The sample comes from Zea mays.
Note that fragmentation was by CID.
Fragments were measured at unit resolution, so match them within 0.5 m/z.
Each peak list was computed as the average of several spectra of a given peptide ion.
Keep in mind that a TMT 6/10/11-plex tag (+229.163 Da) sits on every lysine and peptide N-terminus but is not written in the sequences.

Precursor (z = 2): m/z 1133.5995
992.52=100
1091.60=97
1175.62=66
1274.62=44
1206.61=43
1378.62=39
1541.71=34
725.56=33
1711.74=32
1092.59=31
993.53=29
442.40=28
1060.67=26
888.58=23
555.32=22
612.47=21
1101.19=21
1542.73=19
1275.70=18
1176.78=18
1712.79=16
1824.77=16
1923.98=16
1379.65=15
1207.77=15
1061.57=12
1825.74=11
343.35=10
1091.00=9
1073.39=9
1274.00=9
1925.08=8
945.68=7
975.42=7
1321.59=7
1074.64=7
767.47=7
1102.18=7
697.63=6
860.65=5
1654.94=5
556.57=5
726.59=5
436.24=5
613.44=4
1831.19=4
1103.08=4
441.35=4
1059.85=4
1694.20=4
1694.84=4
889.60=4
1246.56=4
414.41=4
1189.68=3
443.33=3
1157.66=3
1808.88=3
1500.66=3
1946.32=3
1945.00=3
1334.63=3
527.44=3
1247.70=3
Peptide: IVIGLYGDDVPQTTENFR
P(correct): 99%
Modifications: only the fixed ones | Elemental formula: C99[13C]4H161N24[15N]O32 | Theoretical neutral mass: 2265.1844 Da | Share of listed intensity explained: 90% | Backbone bonds with an ion: 13 of 17 | Residues the ladder does not order: P11-Q12, T13-E15, F17-R18
What each peak is: [(343.35, "b1"), (414.41, "a2"), (436.24, "y3"), (442.40, "b2"), (443.33, "b2 iso1"), (527.44, "a3"), (555.32, "b3"), (612.47, "b4"), (613.44, "b4 iso1"), (697.63, "a5"), (725.56, "b5"), (726.59, "b5 iso1"), (767.47, "y6"), (860.65, "a6"), (888.58, "b6"), (889.60, "b6 iso1"), (945.68, "b7"), (975.42, "y8-NH3"), (992.52, "y8"), (993.53, "y8 iso1"), (1060.67, "b8"), (1061.57, "b8 iso1"), (1091.60, "y9"), (1092.59, "y9 iso1"), (1157.66, "b9-H2O"), (1175.62, "b9"), (1176.78, "b9 iso1"), (1189.68, "y10-NH3"), (1206.61, "y10"), (1207.77, "y10 iso1"), (1274.62, "b10"), (1275.70, "b10 iso1"), (1321.59, "y11"), (1378.62, "y12"), (1379.65, "y12 iso1"), (1541.71, "y13"), (1542.73, "y13 iso1"), (1654.94, "y14"), (1694.84, "y15-NH3"), (1711.74, "y15"), (1712.79, "y15 iso1"), (1824.77, "y16"), (1825.74, "y16 iso1"), (1831.19, "b15"), (1923.98, "y17"), (1925.08, "y17 iso1"), (1945.00, "b16")]